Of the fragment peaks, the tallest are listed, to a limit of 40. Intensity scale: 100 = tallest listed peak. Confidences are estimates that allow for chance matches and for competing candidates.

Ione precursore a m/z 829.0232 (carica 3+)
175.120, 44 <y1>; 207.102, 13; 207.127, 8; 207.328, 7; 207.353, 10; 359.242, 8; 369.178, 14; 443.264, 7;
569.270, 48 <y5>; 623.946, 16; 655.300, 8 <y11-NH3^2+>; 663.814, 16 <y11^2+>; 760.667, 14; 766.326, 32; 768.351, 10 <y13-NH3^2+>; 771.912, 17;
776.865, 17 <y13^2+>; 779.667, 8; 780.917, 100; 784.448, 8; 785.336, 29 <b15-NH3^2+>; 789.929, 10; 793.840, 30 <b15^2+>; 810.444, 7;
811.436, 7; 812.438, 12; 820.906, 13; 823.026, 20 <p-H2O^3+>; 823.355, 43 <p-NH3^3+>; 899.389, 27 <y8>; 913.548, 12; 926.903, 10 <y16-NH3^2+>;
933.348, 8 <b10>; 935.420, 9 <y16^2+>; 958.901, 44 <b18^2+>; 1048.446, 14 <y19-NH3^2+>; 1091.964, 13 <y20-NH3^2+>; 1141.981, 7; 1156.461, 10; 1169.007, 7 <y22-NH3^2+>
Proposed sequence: MGPSGGEGMEPERRDSQDGSSYR, probability 0.90
Modifications: none
Monoisotopic mass: 2484.0394 Da
Intensity explained: 54%
Cleavages seen: 6 of 22
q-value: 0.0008
Source protein: LIM and SH3 domain protein 1 (LASP1, Q14847)
Taxon: Homo sapiens
Neutral mass: 2484.048 Da

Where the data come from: Sample origin: Homo sapiens. Digestion of the proteins employed trypsin. The measurements used Q Exactive HF as the mass spectrometer and HCD for fragmentation.